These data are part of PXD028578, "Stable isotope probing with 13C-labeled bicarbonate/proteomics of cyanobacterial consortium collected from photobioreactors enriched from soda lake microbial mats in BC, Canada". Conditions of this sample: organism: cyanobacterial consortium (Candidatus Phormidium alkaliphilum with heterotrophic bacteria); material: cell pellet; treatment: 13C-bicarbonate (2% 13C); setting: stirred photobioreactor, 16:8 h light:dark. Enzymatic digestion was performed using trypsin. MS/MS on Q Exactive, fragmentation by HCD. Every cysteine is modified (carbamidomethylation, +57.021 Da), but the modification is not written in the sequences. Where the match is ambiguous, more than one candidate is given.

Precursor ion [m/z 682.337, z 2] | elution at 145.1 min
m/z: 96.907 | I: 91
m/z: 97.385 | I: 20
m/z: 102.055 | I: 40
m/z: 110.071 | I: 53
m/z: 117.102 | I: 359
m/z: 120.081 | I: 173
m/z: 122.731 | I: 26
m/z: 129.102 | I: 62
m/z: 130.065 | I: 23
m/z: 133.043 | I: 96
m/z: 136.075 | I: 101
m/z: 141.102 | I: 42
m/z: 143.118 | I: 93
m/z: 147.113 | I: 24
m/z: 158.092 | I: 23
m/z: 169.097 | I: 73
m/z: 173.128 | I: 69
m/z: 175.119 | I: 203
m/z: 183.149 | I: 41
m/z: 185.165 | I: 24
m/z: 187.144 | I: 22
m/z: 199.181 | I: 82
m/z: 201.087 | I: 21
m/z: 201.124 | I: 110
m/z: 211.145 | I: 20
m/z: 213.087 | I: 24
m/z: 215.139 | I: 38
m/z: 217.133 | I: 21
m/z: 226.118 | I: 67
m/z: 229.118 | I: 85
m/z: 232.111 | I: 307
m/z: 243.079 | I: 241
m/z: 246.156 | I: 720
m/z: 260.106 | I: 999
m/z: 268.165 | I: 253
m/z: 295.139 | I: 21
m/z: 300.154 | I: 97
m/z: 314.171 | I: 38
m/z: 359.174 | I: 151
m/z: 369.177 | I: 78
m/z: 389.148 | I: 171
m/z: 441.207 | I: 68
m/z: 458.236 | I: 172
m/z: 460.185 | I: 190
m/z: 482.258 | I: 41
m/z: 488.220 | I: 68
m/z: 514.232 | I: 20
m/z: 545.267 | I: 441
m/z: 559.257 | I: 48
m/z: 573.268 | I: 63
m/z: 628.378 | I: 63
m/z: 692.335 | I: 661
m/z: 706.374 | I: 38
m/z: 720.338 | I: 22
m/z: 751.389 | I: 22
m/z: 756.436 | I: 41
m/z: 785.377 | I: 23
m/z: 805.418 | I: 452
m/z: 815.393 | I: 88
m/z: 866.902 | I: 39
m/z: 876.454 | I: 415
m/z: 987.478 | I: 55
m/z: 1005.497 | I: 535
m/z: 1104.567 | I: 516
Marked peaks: {"175.119": "y1+", "246.156": "y2+", "458.236": "y4+", "545.267": "y5+", "692.335": "y6+", "805.418": "y7+", "876.454": "y8+", "1005.497": "y9+", "1104.567": "y10+", "260.106": "b2+", "359.174": "b3+", "488.220": "b4+", "559.257": "b5+", "158.092": "y1-NH3+", "441.207": "y4-NH3+", "232.111": "a2+", "201.087": "int. EA", "201.124": "int. VE-CO", "213.087": "int. PD", "229.118": "int. VE", "300.154": "int. VEA", "314.171": "int. EAL", "389.148": "int. CVE", "460.185": "int. CVEA", "102.055": "Imm-E", "120.081": "Imm-F", "133.043": "Imm-C(cam)"}
Leading candidate: VCVEALFSPDAR 0.99
Elemental formula: C59H94N16O19S | Calculated monoisotopic mass: 1362.6602 Da | Residues whose order the peaks leave open: V1-C2, P9-D10